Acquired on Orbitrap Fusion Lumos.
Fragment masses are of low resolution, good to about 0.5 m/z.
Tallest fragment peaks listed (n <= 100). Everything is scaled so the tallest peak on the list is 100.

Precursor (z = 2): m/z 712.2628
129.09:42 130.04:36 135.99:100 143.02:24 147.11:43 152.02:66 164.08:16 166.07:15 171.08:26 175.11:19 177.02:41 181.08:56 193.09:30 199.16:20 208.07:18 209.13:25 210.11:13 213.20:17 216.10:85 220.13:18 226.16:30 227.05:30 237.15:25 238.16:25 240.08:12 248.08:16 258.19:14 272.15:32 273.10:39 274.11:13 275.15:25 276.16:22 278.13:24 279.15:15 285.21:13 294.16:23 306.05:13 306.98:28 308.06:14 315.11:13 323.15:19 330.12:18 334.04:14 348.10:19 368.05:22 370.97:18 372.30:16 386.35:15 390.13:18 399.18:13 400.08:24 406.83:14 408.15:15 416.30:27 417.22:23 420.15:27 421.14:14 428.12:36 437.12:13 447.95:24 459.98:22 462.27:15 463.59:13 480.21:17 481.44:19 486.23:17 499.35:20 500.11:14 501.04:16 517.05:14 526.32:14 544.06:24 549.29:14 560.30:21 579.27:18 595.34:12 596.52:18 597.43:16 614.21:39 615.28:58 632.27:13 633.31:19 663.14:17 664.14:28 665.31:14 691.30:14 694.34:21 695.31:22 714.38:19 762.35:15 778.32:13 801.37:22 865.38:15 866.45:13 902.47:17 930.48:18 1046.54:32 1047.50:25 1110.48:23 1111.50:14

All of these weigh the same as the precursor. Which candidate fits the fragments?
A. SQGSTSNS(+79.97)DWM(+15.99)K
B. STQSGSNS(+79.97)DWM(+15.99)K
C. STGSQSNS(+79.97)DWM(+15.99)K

SQGSTSNS(+79.97)DWM(+15.99)K, candidate A.

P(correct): 0.90
Explained peaks:
216.10 → b2
147.11 → y1
129.09 → y1-H2O
273.10 → b3
664.14 → y5-H3PO4
294.16 → y2
1110.48 → y10-H3PO4
199.16 → b2-NH3
480.21 → y3
762.35 → y5
865.38 → y7-H3PO4
462.27 → y3-H2O
1111.50 → y10-H3PO4 iso1
665.31 → y5-H3PO4 iso1
778.32 → y6-H3PO4
595.34 → y4